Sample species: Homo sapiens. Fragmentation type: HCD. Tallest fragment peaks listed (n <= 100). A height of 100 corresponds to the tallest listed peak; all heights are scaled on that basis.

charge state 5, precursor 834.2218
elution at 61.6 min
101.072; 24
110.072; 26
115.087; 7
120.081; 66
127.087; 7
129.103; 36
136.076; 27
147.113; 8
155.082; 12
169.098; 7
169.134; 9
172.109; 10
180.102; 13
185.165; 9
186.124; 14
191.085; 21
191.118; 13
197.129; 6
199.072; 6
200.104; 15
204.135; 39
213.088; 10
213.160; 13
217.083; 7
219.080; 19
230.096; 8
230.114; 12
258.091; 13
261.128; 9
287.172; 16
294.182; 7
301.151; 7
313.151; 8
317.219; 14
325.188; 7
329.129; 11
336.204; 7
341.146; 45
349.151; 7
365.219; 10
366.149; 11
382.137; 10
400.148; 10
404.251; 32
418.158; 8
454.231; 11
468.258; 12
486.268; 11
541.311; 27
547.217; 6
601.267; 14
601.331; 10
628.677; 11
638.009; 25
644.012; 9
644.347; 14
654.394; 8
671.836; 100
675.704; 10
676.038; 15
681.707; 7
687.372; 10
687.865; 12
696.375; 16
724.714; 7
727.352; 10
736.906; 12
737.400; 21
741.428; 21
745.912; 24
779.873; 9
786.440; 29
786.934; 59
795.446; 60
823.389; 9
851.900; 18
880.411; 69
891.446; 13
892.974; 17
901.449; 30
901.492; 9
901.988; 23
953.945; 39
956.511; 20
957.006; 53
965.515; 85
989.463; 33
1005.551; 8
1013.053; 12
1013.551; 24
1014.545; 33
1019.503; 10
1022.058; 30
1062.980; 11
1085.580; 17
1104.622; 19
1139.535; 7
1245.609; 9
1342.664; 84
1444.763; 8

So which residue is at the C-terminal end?
Lysine, symbol K.

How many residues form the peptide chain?
39 amino acid residues.

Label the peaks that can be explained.
y1 147.11, y2 204.14, y3 317.22, y4 404.25, y5 541.31, y6 654.39, y7 741.43, y9 1014.55, y10 1085.58, y11 1245.61, y12 1342.66, y12(2+) 671.84, y14(2+) 779.87, y15(2+) 823.39, y16(2+) 851.90, y17(2+) 880.41, y18(2+) 953.95, y19(2+) 989.46, y20(2+) 1062.98, b2 200.10, b3 301.15, b5 486.27, b13(2+) 696.38, b14(2+) 745.91, b15(2+) 795.45, b17(2+) 901.49, b17(3+) 601.33, b18(2+) 965.52, b18(3+) 644.01, b19(2+) 1022.06, b19(3+) 681.71, y1-18 129.10, y2-18 186.12, y13-18(2+) 727.35, b4-17 341.15, b5-18 468.26, b13-18(2+) 687.37, b13-17(2+) 687.87, b14-18(2+) 736.91, b14-17(2+) 737.40, b15-18(2+) 786.44, b15-17(2+) 786.93, b17-17(2+) 892.97, b18-18(2+) 956.51, b18-17(2+) 957.01, b19-18(2+) 1013.05, b19-17(2+) 1013.55, a1 101.07, a2 172.11, int VP-28 169.13, int M[Oxidation]A-28 191.09, int VP 197.13, int SE-18 199.07, int PD 213.09, int SE 217.08, int M[Oxidation]A 219.08, int PC[Carbamidomethyl]-28 230.10, int ATG 230.11, int PC[Carbamidomethyl] 258.09, int LM[Oxidation] 261.13, int TGK 287.17, int PC[Carbamidomethyl]A 329.13, int VHV 336.20, int FGGS 349.15, int M[Oxidation]AF 366.15, int PDQL 454.23, int PDQLM[Oxidation] 601.27, H immonium 110.07, F immonium 120.08, Y immonium 136.08, b18(3+)+i 644.35

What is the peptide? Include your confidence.
QATGKPPQYIAVHVVPDQLM[Oxidation]AFGGSSEPC[Carbamidomethyl]ALC[Carbamidomethyl]SLHSIGK - 99%

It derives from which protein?
Macrophage migration inhibitory factor (MIF, P14174), residues 29 to 67.

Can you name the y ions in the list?
y1, y2, y3, y4, y5, y6, y7, y9, y10, y11, y12, y14, y15, y16, y17, y18, y19 and y20.

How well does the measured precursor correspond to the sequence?
The theoretical m/z is 834.2150, which gives an error of +8.1 ppm.